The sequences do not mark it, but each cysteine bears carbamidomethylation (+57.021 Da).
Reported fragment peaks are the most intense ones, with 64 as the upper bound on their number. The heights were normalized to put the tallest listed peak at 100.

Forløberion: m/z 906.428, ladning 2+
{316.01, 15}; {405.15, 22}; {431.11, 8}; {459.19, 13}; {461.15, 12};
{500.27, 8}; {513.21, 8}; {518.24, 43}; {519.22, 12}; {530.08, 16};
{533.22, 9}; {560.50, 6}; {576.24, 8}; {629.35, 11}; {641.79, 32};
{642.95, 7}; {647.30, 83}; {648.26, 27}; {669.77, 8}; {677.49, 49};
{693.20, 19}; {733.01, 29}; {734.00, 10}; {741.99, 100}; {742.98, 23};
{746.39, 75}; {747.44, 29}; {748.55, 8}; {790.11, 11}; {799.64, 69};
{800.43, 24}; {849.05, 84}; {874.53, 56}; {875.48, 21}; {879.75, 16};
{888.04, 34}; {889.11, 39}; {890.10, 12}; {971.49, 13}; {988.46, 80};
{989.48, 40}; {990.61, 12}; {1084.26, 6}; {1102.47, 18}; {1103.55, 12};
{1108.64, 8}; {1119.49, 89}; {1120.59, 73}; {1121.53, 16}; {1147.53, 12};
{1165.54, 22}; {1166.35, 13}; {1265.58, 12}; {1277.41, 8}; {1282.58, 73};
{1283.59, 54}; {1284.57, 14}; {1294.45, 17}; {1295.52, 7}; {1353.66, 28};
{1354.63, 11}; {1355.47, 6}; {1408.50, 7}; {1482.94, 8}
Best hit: DVDEAYMNKVELE(me)SR, probability 85%
Mods: methylation on E13
Formula: C76H122N20O29S
Theoretical neutral mass: 1810.8407 Da
Bonds covered: 12 of 14
From protein: Keratin, type II cytoskeletal 8 (KRT8, P05787)
Location: 199-213
Marked peaks: 741.99 -> y12(2+); 1119.49 -> y9; 849.05 -> y14(2+); 647.30 -> y5; 988.46 -> y8; 746.39 -> y6; 1282.58 -> y10; 1120.59 -> y9 M+1; 799.64 -> y13(2+); 874.53 -> y7; 1283.59 -> y10 M+1; 677.49 -> y11(2+); 518.24 -> y4; 989.48 -> y8 M+1; 641.79 -> y10(2+); 733.01 -> y12-18(2+); 747.44 -> y6 M+1; 1353.66 -> y11; 648.26 -> y5 M+1; 405.15 -> y3; 1165.54 -> b10; 875.48 -> y7 M+1; 693.20 -> b6; 1102.47 -> y9-17; 1294.45 -> b11; 530.08 -> b5; 459.19 -> b4; 971.49 -> y8-17; 1166.35 -> b10 M+1; 1103.55 -> y9-17 M+1; 519.22 -> y4 M+1; 1147.53 -> b10-18; 1265.58 -> y10-17; 1354.63 -> y11 M+1; 629.35 -> y5-18; 500.27 -> y4-18; 431.11 -> a4; 1277.41 -> b11-17; 513.21 -> b5-17; 1295.52 -> b11 M+1; 560.50 -> y9(2+)

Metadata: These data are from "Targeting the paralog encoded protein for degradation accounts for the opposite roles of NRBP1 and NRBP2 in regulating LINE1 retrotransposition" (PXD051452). Sample organism: Homo sapiens. Sample conditions: strain: MCF-7; material: cells; extract: immunoprecipitate, in-gel trypsin digest. Protease for the digest: trypsin. The fragment scans are low resolution (about ±0.5 m/z).